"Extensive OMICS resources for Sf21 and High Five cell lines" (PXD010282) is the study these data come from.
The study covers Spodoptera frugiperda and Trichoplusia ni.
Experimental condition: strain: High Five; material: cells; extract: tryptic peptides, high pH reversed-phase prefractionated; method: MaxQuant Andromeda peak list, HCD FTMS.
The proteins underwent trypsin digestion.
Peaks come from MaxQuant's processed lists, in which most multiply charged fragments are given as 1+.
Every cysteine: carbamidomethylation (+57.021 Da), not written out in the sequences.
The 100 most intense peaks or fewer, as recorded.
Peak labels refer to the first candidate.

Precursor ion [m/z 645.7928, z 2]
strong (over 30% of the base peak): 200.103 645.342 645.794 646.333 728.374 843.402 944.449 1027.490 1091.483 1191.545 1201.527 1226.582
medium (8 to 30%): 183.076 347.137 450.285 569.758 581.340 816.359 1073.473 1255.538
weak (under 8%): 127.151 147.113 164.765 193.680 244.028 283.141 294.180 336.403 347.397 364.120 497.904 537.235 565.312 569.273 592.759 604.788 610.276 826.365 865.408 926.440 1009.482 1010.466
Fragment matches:
147.11 → y1 +K
294.18 → y2 +F
450.29 → y3 +R
565.31 → y4 +D
728.37 → y5 +Y
843.40 → y6 +D
944.45 → y7 +T
1091.48 → y8 +M[Oxidation]
610.28 → y9(2+) +Q
200.10 → b2 +AQ
347.14 → b3 +M[Oxidation]
926.44 → y7-H2O
1027.49 → y8-CH4SO
1073.47 → y8-H2O
537.24 → y8-H2O(2+)
1201.53 → y9-H2O
183.08 → b2-NH3
283.14 → b3-CH4SO
645.79 → parent(2+)
364.12 → internal M[Oxidation]TD
Leading candidate: AQM[Oxidation]TDYDRFK, firm
Mods: oxidation on M3 | Monoisotopic mass: 1289.5710 Da | Share of listed intensity explained: 67% | From protein: Large ribosomal subunit protein eL14 (LOC113496656, A0A7E5VUD1) | Organism: Trichoplusia ni